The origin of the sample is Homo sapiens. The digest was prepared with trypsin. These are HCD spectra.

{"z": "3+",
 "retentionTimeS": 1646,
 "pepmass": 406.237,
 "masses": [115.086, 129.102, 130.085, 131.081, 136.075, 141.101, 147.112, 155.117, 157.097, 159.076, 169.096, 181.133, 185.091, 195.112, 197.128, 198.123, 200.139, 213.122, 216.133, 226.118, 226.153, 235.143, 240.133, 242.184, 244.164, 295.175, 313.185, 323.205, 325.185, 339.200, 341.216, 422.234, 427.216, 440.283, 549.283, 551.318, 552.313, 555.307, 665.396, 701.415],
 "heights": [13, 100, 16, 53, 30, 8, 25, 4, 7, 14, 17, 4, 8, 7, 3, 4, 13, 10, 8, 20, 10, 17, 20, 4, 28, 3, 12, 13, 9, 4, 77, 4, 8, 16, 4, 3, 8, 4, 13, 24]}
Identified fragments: 147.112 is y1, 244.164 is y2, 341.216 is y3, 440.283 is y4, 665.396 is y6, 185.091 is b2, 313.185 is b3, 157.097 is b3 2+, 552.313 is b6, 325.185 is b7 2+, 129.102 is y1-H2O, 130.085 is y1-NH3, 226.153 is y2-H2O, 323.205 is y3-H2O, 551.318 is y5-NH3, 295.175 is b3-H2O, 240.133 is int(PAA), 422.234 is int(PQVP)
Best candidate: PSKPAAPQVPPK - near certain
Monoisotopic mass: 1215.6976 Da | Cleavages seen: 8 of 11 | Species: Homo sapiens | Order not shown by the fragments: P1-S2, P4-A6